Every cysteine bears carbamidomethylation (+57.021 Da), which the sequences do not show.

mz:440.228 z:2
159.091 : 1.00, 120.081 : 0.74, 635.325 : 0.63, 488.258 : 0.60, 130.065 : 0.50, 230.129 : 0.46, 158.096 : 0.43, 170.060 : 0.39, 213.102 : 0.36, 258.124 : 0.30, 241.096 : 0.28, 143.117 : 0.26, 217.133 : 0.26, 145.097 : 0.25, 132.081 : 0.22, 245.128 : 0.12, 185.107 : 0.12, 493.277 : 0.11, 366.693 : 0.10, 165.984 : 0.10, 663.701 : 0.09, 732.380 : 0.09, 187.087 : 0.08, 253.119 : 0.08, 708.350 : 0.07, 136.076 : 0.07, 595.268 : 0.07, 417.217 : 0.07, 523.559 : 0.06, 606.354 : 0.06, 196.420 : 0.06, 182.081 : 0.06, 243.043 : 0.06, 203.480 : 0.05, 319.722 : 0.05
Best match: FPFAANGR [0.99]
Formula: C41H58N12O10 | Monoisotopic mass: 878.4399 Da | Intensity explained: 32% | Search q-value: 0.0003 | Observed mass: 878.441 Da | Order not fixed by the main ion series: A5-R8
Fragment assignments: 417.22 y4, 488.26 y5, 635.33 y6, 732.38 y7, 366.69 y7^2+, 245.13 b2, 217.13 a2, 120.08 immonium F

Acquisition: The sample was prepared from Bacillus amyloliquefaciens. Culture supernatant proteins precipitated with ammonium sulfate, FASP digestion with trypsin, C18 desalting; nanoLC-MS/MS on C18 (60 min gradient) with Q Exactive, positive mode, data-dependent top10 HCD. Experimental condition: strain: Ba168 (CGMCC 6462); material: culture supernatant proteins; medium: inorganic nitrogen medium (glucose, ammonium sulfate); time: 72 h; extract: ammonium sulfate precipitate, tryptic digest. Protease: trypsin. Measurements were performed with Q Exactive as the instrument.